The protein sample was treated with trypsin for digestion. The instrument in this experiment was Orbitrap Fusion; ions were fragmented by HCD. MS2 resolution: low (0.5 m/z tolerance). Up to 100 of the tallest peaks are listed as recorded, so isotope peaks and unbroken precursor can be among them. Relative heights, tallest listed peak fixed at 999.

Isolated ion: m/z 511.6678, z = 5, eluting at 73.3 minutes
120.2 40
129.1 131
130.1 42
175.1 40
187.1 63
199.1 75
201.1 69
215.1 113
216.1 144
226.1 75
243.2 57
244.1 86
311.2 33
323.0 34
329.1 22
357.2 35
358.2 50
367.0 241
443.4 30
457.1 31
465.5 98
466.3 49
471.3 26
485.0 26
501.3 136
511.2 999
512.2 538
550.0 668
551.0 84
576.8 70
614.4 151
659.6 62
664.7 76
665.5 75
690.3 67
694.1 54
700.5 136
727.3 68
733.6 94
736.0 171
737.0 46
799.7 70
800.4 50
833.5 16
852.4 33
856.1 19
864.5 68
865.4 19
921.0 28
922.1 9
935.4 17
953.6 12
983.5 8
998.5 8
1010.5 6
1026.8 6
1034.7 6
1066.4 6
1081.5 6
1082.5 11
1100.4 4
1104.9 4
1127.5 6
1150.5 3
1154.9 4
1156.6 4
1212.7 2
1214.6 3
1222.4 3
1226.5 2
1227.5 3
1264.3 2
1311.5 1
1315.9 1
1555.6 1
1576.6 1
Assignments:
* 175.1 = y1
* 501.3 = y8++
* 550.0 = y9++
* 700.5 = y12++
* 736.0 = y13++
* 800.4 = y14++
* 864.5 = y15++
* 576.8 = y15+++
* 921.0 = y16++
* 733.6 = y19+++
* 244.1 = b2
* 357.2 = b3
* 226.1 = b2-H2O
* 216.1 = a2
* 329.1 = a3
* 120.2 = F immonium
Proposed peptide: NELEDLLEKAATEPAHRPAFFR
Confidence in the match: 99%
Chemical formula: C114H176N32O35
Bonds covered: 10 of 21
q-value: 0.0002
Measured neutral mass: 2553.303 Da
Order taken from the database: N1-E2, E4-L6, A11-E13, A15-F21